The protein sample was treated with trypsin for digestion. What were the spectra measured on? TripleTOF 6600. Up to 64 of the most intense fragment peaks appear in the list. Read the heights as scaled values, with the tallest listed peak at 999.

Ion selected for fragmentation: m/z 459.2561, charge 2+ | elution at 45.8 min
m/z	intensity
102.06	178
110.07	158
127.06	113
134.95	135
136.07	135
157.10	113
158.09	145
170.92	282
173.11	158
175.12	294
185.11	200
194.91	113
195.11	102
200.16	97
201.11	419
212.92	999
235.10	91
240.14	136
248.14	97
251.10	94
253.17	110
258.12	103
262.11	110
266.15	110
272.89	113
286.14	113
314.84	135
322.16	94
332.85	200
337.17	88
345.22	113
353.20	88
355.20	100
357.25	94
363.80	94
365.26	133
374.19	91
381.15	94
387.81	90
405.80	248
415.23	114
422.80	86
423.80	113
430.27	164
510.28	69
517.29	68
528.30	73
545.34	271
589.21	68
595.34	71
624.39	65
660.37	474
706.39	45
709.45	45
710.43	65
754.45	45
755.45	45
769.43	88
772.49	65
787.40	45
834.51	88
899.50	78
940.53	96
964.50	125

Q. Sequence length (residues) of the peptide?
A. 9 amino acid residues.

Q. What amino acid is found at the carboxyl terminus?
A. Arginine, i.e. R.

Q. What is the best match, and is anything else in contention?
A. GSLDISGLR, probability 0.95

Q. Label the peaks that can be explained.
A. 158.09 is y1-NH3, 175.12 is y1, 240.14 is b3-H2O, 345.22 is y3, 415.23 is y4-NH3, 545.34 is y5, 660.37 is y6, 755.45 is y7-H2O

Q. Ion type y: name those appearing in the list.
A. y1, y3, y5 and y6.

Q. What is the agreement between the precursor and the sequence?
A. The m/z should be 459.2562 in theory, so the error is -0.2 ppm.

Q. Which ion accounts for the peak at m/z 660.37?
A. m/z 660.37, ion y6, the last 6 residues (DISGLR), charge 1+.

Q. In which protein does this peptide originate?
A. ATP-dependent RNA helicase DeaD (deaD, Q8NR96), residues 239 to 247.